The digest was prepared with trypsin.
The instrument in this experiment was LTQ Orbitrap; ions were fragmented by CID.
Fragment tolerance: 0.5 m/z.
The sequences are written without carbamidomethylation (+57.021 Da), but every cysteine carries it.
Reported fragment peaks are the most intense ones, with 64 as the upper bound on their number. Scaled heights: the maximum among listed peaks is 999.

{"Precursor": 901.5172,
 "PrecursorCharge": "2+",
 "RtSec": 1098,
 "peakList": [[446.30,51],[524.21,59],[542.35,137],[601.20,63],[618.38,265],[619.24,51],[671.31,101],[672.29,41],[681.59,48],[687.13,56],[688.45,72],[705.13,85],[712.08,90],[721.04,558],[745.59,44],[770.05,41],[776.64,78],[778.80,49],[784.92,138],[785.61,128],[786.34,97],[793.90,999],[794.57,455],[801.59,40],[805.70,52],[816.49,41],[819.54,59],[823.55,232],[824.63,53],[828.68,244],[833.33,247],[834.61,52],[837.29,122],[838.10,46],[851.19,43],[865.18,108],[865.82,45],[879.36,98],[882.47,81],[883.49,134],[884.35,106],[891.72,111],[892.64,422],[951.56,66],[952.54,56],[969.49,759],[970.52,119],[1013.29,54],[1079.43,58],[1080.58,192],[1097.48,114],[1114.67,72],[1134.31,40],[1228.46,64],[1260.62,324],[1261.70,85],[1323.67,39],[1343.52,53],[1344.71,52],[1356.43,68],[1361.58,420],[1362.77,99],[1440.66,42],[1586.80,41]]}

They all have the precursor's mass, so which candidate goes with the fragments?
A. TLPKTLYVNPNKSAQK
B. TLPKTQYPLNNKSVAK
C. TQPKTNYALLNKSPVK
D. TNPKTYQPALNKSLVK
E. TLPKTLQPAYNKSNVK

Best fit: D
The b and y ion matches total 7 for A, 8 for B, 8 for C, 20 for D and 9 for E.

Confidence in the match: 99%
Assigned peaks: {"y(14)(2+)": 793.90, "y(9)": 969.49, "prec-H2O(2+)": 892.64, "y(12)": 1361.58, "y(11)": 1260.62, "b(7)": 833.33, "b(15)(2+)": 828.68, "y(10)-NH3": 1080.58, "y(14)-H2O(2+)": 784.92, "b(5)": 542.35, "y(9)+i": 970.52, "y(10) or b(10)-NH3": 1097.48, "y(6)-NH3": 671.31, "y(12)+i": 1362.77, "b(6)": 705.13, "y(11)+i": 1261.70, "y(6)": 688.45, "b(10)": 1114.67, "y(9)-H2O": 951.56, "b(11)": 1228.46, "b(5)-H2O": 524.21, "y(10)-H2O": 1079.43, "b(6)-H2O": 687.13, "y(4)": 446.30, "y(12)(2+)": 681.59, "y(13)(2+)": 745.59, "y(15)(2+)": 851.19, "y(14)": 1586.80, "y(6)-NH3+i": 672.29, "y(7)": 801.59}